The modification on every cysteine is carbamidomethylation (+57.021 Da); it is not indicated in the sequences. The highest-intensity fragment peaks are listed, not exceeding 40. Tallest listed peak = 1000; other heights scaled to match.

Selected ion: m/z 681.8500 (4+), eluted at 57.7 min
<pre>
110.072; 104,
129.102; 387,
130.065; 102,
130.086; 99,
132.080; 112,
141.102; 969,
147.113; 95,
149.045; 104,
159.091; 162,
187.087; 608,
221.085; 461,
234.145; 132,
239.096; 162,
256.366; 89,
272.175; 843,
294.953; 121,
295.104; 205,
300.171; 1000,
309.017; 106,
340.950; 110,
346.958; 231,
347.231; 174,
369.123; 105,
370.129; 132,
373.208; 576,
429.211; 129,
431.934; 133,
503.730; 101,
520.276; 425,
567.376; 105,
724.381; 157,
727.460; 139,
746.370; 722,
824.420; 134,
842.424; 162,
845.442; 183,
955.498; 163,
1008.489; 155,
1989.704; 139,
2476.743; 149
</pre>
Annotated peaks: 147.113 y_1 +K, 373.208 y_3 +PE, 520.276 y_4 +F, 746.370 y_6 +PE, 845.442 y_7 +V, 1008.489 y_8 +Y, 300.171 b_2 +LW, 429.211 b_3 +E, 129.102 y_1-H2O, 130.086 y_1-NH3, 272.175 a_2, 110.072 Imm-H, 159.091 Imm-W
Assignment: LWEAGKLDLDIPVQ[+0.9840]HYVPEFPEK
ID confidence: fair
Lower-ranked matches: LWEAGKLDLDIPVQHYVPEFPEK as its M+1 isotope (speculative)
The 1 Da shift has two readings: isotope or deamidation.
Observed mass: 2723.371 Da

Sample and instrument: The origin of the sample is Homo sapiens. The digesting enzyme was trypsin. Fragmentation mode: HCD.